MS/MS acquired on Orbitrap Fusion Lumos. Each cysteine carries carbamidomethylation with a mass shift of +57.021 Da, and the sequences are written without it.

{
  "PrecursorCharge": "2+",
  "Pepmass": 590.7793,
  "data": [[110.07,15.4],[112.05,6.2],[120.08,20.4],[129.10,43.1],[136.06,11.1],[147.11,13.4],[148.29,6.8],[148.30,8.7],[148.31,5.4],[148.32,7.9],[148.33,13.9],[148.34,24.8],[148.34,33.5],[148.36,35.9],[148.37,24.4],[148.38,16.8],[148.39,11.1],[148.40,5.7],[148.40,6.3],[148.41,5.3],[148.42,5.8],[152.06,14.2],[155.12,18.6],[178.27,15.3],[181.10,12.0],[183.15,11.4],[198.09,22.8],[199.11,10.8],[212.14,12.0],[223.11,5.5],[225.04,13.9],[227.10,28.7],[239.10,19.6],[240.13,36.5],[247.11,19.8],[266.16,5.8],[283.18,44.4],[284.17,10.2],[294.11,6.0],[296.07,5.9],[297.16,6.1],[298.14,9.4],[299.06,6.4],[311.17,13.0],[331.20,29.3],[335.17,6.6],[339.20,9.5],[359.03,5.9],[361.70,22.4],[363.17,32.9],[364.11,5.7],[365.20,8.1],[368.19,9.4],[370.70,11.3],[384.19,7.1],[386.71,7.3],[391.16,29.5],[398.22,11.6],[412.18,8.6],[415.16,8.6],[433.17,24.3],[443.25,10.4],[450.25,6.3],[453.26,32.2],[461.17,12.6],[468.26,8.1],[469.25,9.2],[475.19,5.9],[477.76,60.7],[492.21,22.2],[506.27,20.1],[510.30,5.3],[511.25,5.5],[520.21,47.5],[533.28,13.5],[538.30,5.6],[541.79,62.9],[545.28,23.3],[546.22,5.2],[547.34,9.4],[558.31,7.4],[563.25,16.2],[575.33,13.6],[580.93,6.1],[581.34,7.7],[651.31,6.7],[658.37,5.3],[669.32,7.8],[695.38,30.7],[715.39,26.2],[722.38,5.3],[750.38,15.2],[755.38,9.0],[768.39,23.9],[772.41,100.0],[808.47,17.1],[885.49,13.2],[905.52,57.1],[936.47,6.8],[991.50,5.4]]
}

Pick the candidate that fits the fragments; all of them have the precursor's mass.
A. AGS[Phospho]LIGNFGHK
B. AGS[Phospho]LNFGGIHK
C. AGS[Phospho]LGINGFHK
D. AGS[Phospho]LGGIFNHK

D fits best.

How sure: 99%
What each peak is: y1 147.11 | y2 284.17 | y3 398.22 | y4 545.28 | y5 658.37 | y6 715.39 | y7 772.41 | y7++ 386.71 | y8 885.49 | y8++ 443.25 | b3 296.07 | y1-H2O 129.10 | y2-H2O 266.16 | y7-NH3 755.38 | y9-H3PO4++ 477.76 | y10-H3PO4++ 506.27 | b3-H3PO4 198.09 | b4-H3PO4 311.17 | b5-H3PO4 368.19 | b7-H3PO4 538.30 | b10-H3PO4 936.47 | precursor-H3PO4++ 541.79 | immonium H 110.07 | immonium F 120.08